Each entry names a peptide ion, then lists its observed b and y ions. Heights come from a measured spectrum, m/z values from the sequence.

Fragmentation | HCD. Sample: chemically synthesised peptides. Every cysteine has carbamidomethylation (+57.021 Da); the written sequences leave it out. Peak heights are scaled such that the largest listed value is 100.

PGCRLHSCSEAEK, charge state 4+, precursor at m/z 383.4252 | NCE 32
147.11,41 y(1); 155.08,9 b(2); 241.12,6 b(6)³⁺; 276.16,14 y(2); 347.19,100 y(3); 361.18,54 b(6)²⁺; 404.70,24 b(7)²⁺; 471.21,15 b(4); 476.24,8 y(4); 478.55,6 y(12)³⁺
484.71,9 b(8)²⁺; 528.23,15 b(9)²⁺; 563.27,19 y(5); 584.30,9 b(5); 592.75,12 b(10)²⁺; 721.36,9 b(6)

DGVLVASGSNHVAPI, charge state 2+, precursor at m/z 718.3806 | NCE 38
132.10,1 y(1); 173.06,8 b(2); 229.15,54 y(2); 272.12,100 b(3); 300.19,3 y(3); 385.21,22 b(4); 484.28,3 b(5); 536.32,2 y(5); 555.31,1 b(6); 794.42,1 y(8)
881.45,3 y(9); 952.48,6 y(10); 1037.50,6 b(11); 1051.55,2 y(11); 1136.57,3 b(12); 1207.61,2 b(13)

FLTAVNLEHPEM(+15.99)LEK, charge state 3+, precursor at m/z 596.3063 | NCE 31
147.11,19 y(1); 261.16,55 b(2); 276.16,10 y(2); 362.21,9 b(3); 381.69,4 y(6)²⁺; 389.24,5 y(3); 433.24,2 b(4); 450.22,7 y(7)²⁺; 514.74,3 y(8)²⁺; 532.31,1 b(5)
536.27,6 y(4); 571.28,9 y(9)²⁺; 628.30,39 y(10)²⁺; 665.32,4 y(5); 677.84,48 y(11)²⁺; 713.36,36 y(12)²⁺; 756.38,2 b(13)²⁺; 762.37,58 y(6); 763.88,100 y(13)²⁺; 820.42,9 y(14)²⁺
899.43,26 y(7); 1028.47,17 y(8); 1141.56,8 y(9); 1255.60,12 y(10); 1354.67,3 y(11); 1398.67,1 b(12)

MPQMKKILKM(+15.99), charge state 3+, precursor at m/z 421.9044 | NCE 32
166.05,53 y(1); 229.10,2 b(2); 260.66,2 y(4)²⁺; 294.15,45 y(2); 324.71,3 y(5)²⁺; 357.16,21 b(3); 388.76,3 y(6)²⁺; 407.23,31 y(3); 454.28,7 y(7)²⁺; 488.20,2 b(4)
518.31,20 y(8)²⁺; 520.32,23 y(4); 566.83,100 y(9)²⁺; 616.29,2 b(5); 648.41,19 y(5); 776.51,18 y(6); 907.55,28 y(7); 1035.61,3 y(8)